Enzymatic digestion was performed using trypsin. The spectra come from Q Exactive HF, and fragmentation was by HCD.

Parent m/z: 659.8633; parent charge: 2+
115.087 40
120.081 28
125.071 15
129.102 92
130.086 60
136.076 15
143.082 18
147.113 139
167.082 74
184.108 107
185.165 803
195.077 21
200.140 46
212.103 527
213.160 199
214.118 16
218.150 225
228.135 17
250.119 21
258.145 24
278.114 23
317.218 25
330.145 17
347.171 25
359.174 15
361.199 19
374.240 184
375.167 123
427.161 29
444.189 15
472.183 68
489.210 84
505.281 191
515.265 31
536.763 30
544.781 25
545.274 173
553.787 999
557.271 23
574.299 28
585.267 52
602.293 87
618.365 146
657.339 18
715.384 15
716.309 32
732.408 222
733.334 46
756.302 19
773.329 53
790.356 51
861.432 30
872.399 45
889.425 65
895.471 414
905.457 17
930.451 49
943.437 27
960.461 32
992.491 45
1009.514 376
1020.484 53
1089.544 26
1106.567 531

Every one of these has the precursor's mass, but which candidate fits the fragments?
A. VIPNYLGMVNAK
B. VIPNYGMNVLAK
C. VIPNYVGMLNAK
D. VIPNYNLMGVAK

VIPNYNLMGVAK, labeled D. How many b and y ions does each candidate match? 8 for A, 9 for B, 8 for C and 12 for D.

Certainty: 99%
Ion assignments: y1 at 147.113, y2 at 218.150, y3 at 317.218, y4 at 374.240, y5 at 505.281, y6 at 618.365, y7 at 732.408, y8 at 895.471, y9 at 1009.514, y10 at 1106.567, y10++ at 553.787, b2 at 213.160, y1-H2O at 129.102, y1-NH3 at 130.086, y2-H2O at 200.140, y7-NH3 at 715.384, y9-NH3 at 992.491, y10-NH3 at 1089.544, y10-NH3++ at 545.274, a2 at 185.165, int PN-CO at 184.108, int PN at 212.103, int NL at 228.135, int NY-CO at 250.119, int NY at 278.114, int NLM at 359.174, int PNY at 375.167, int PNYN at 489.210, int PNYNL at 602.293, int PNYNLM at 733.334, Imm-Y at 136.076